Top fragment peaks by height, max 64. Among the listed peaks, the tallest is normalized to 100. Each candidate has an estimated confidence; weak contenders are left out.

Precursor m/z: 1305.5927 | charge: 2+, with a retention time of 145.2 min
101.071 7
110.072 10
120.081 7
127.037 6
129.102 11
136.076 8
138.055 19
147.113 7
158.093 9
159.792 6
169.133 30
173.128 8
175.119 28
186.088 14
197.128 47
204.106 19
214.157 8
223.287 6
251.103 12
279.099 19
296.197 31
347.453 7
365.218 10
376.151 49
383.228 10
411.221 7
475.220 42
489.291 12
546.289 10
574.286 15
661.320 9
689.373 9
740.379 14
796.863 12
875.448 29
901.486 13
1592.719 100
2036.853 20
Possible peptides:
1) DYPVVSIEDPFDQDDWEAWKR - 99%
Mods: none; Molecular formula: C119H164N28O39; Calculated monoisotopic mass: 2609.1710 Da; Precursor mass error: -0.1 ppm; Intensity explained: 73%; Backbone bonds with an ion: 10 of 20; Source protein: Beta-enolase (ENO3, P07322); Taxon: Gallus gallus; Order taken from the database: D1-Y2, I7-D9, P10-D15, E17-A18, W19-K20
Labelled peaks: y1 (175.119), y3 (489.291), y5 (689.373), y6 (875.448), y12 (1592.719), y12 2+ (796.863), b2 (279.099), b3 (376.151), b4 (475.220), b5 (574.286), b6 (661.320), y1-NH3 (158.093), a2 (251.103), a5 (546.289), PV-CO internal (169.133), PV internal (197.128), PVV internal (296.197), PVVS internal (383.228), imm(Q) (101.071), imm(F) (120.081), imm(Y) (136.076)

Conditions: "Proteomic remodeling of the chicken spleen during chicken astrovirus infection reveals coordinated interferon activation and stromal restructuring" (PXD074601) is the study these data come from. The biological material was derived from Gallus gallus. Recorded for this sample: strain: specific-pathogen-free White Leghorn; material: spleen; time: 4 days post-infection. Digestion of the proteins employed trypsin. Measured on Q Exactive.